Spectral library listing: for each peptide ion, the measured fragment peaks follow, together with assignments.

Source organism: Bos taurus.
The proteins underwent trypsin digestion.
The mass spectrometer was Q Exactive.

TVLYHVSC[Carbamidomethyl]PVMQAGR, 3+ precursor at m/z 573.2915
101.072	7	imm(Q)
104.054	6	imm(M)
110.072	12	imm(H)
128.108	5	?
129.103	3	?
133.044	4	imm(C(cam))
136.076	2	imm(Y)
158.093	2	y1-NH3
169.134	23	int PV-CO
173.129	100	a2
175.120	5	y1
197.129	5	int PV
201.124	30	b2
209.141	5	int HV-CO
232.141	4	y2
237.136	8	int HV
249.161	2	?
260.108	3	int MQ
281.643	2	y5 2+
286.152	3	y3-NH3
301.131	6	int YH
302.310	2	?
303.179	13	y3
314.208	3	b3
379.704	8	y7 2+
396.204	2	?
400.199	4	int YHV
413.227	2	y4-H2O
414.215	25	y4-NH3
431.238	28	y4
471.731	2	b8-H2O 2+
484.199	2	int HVSC[Carbamidomethyl]
485.289	2	?
513.284	8	int VLYH
545.252	2	y5-NH3
562.279	84	y5
564.278	3	?
582.306	2	?
586.337	2	a5
600.316	4	?
614.332	5	b5
621.300	12	y11 2+
661.348	11	y6
702.831	2	y12 2+
713.401	7	b6
714.343	2	?
732.352	5	?
742.337	5	?
758.400	34	y7
759.373	6	y13 2+
760.347	5	?
782.422	3	b7-H2O
800.433	4	b7
851.444	4	?
869.455	6	?
918.431	6	y8
928.474	3	?
932.469	3	a8
942.453	10	b8-H2O
960.464	16	b8
1005.464	26	y9
1104.533	12	y10
1156.587	4	b10
1241.592	3	y11
Certainty: very high, 99%

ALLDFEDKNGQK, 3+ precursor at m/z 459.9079
101.072	3	imm(Q)
102.056	4	imm(E)
110.072	16	?
112.077	4	?
120.082	41	imm(F)
129.103	17	y1-H2O
130.087	10	y1-NH3
131.082	3	?
133.087	35	?
136.076	14	?
147.113	15	y1
156.078	7	?
157.134	100	a2
175.087	3	?
175.120	3	?
177.113	11	?
183.114	5	?
185.129	32	b2
185.166	3	?
187.145	4	?
199.181	9	int LL-CO
201.124	14	int LD-CO
205.102	4	?
215.140	4	?
221.130	7	?
227.176	4	int LL
229.119	19	int LD
235.109	24	int DF-CO
244.130	4	int DK
249.124	8	int FE-CO
263.104	9	int DF
277.120	9	int FE
289.192	6	?
302.314	4	?
332.194	5	y3
345.185	3	y6 2+
374.245	29	?
376.188	6	int LDF
376.261	4	?
392.147	4	int DFE
400.700	4	y7-H2O 2+
409.196	4	?
409.705	4	y7 2+
439.729	5	?
446.238	13	y4
452.291	4	?
483.240	22	y8 2+
510.270	5	?
522.281	4	?
531.749	3	y9-H2O 2+
540.754	25	y9 2+
574.333	12	y5
597.296	24	y10 2+
635.366	3	?
648.340	6	?
671.350	3	?
672.333	5	y6-NH3
689.360	46	b6
757.387	3	?
761.425	7	?
800.392	7	y7-H2O
818.403	24	y7
965.472	17	y8
1080.501	13	y9
Certainty: very high, 99%

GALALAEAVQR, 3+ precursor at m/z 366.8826
101.072	23	a2
102.056	21	imm(E)
110.072	16	?
120.082	100	?
129.067	11	b2
129.103	5	?
130.051	10	?
136.076	21	?
138.056	3	?
143.119	12	?
147.077	7	?
155.082	3	?
157.134	26	?
158.093	3	y1-NH3
159.092	3	?
166.087	14	?
171.114	3	?
175.120	26	y1
185.082	22	?
185.129	26	?
197.129	3	?
201.088	6	?
201.936	7	?
201.946	9	?
201.948	11	?
201.953	22	?
201.958	6	?
203.092	24	?
228.135	3	?
231.114	8	?
233.052	7	?
242.151	16	b3
272.125	3	int AEA
283.145	28	?
285.193	8	a4
286.152	15	y2-NH3
298.214	6	int LAL
302.307	15	?
302.318	12	?
303.179	55	y2
311.140	20	?
313.188	22	b4
326.643	7	?
331.140	39	?
342.146	3	?
348.168	7	?
348.230	3	?
356.230	5	?
381.251	7	?
384.225	13	?
398.277	6	a5
401.183	8	?
402.247	31	y3
422.173	11	?
426.273	3	b5
440.184	3	?
473.285	54	y4
505.210	8	?
518.294	16	?
584.316	9	y5-H2O
602.328	32	y5
617.361	3	?
673.365	25	y6
786.449	11	y7
Certainty: very high, 99%

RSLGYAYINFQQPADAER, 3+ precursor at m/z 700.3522
101.072	10	imm(Q)
110.072	9	?
120.082	45	imm(F)
129.103	8	?
136.076	41	imm(Y)
175.120	16	y1
199.109	7	?
203.086	6	?
227.104	16	?
228.135	8	int IN
234.125	8	int NF-CO
249.161	22	int YI-CO
251.122	11	?
262.120	7	int NF
276.136	10	int FQ
277.156	59	int YI
278.118	10	?
279.117	28	?
302.307	13	?
302.318	12	?
311.141	7	?
329.663	10	y6 2+
350.155	10	?
375.200	20	y3
384.688	7	y7-H2O 2+
424.225	68	?
425.187	11	?
442.182	9	?
462.785	10	?
490.227	7	y4
505.312	17	?
509.748	9	?
513.219	16	?
555.266	6	?
577.312	9	b5
593.308	8	b10 2+
598.309	6	?
626.304	7	?
629.328	24	?
648.349	27	b6
658.318	100	y6
683.452	12	?
692.356	7	?
743.407	10	?
769.348	13	y7-NH3
783.419	9	a7
786.377	30	y7
792.392	14	?
805.397	15	?
811.412	52	b7
815.517	35	?
896.504	8	a8
897.408	10	y8-NH3
914.435	16	y8
924.497	23	b8
981.446	7	?
1018.488	31	?
1038.541	35	b9
1061.507	9	y9
1080.516	8	?
1157.613	6	a10
1175.550	13	y10
1185.609	11	b10
1313.669	8	b11
Certainty: very high, 99%

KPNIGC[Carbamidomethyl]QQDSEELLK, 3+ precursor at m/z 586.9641
101.072	13	imm(Q)
112.076	6	?
116.017	6	?
129.067	5	?
129.103	14	y1-H2O
130.087	7	y1-NH3
133.044	11	imm(C(cam))
142.087	10	?
145.102	4	?
147.113	13	y1
154.087	5	?
168.103	8	?
175.120	4	?
195.114	4	?
202.102	4	?
212.104	5	?
218.060	5	?
220.134	4	?
221.129	5	?
226.156	11	b2
228.140	4	?
240.099	5	?
244.167	18	?
246.150	28	?
249.161	5	?
253.156	5	?
260.198	9	y2
265.156	5	?
279.172	7	?
302.308	4	?
305.187	6	?
313.192	6	?
315.208	7	?
325.188	8	int PNI
331.203	38	?
340.199	6	b3
344.185	4	?
364.224	8	?
373.282	7	y3
390.240	5	?
398.245	11	?
399.701	4	b7 2+
400.261	7	?
416.256	33	?
453.284	13	b4
461.153	5	int DSEE
483.298	19	?
485.314	7	?
501.309	18	?
502.326	4	y4
503.325	17	?
510.306	21	b5
527.332	6	?
543.362	5	?
568.351	100	?
631.368	6	y5
670.336	21	b6
687.363	7	?
718.401	20	y6
798.396	12	b7
833.428	38	y7
944.460	11	y8-NH3
961.487	11	y8
1055.493	7	?
Certainty: very high, 99%

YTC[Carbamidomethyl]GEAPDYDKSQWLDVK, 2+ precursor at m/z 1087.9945
120.941	7	?
129.103	11	y1-H2O
130.087	7	y1-NH3
133.044	21	imm(C(cam))
136.076	14	imm(Y)
147.113	20	y1
218.060	10	int C[Carbamidomethyl]G
237.124	10	a2
246.182	56	y2
262.087	8	int TC[Carbamidomethyl]
265.119	10	b2
301.131	40	?
302.307	12	?
302.318	10	?
347.103	31	int C[Carbamidomethyl]GE
361.210	33	y3
402.179	15	int SQW
407.140	19	b3-H2O
418.141	24	int C[Carbamidomethyl]GEA
425.151	8	b3
448.151	9	int TC[Carbamidomethyl]GE
474.294	15	y4
482.173	9	b4
491.178	7	int PDYD
501.178	7	?
519.189	9	?
583.220	9	a5
593.205	10	b5-H2O
611.215	18	b5
619.275	7	int PDYDK
637.230	9	?
654.257	14	a6
660.374	13	y5
664.242	21	b6-H2O
682.253	26	b6
747.371	9	y12 2+
782.889	12	y13 2+
788.432	7	y6
875.465	16	y7
875.921	7	y15 2+
955.936	22	y16 2+
965.403	10	b16 2+
1003.559	20	y8
1006.462	7	y17 2+
1007.452	13	?
1020.447	7	?
1078.986	10	parent-H2O 2+
1079.979	27	?
1118.588	9	y9
1133.530	9	?
1248.556	20	?
1281.652	14	y10
1301.609	7	?
1347.628	12	?
1473.659	10	?
1493.732	100	y12
1515.609	9	b13
1560.689	12	?
1564.770	28	y13
1750.837	9	y15
1775.781	11	?
1815.777	6	?
1876.833	18	?
1929.805	10	b16
Certainty: very high, 99%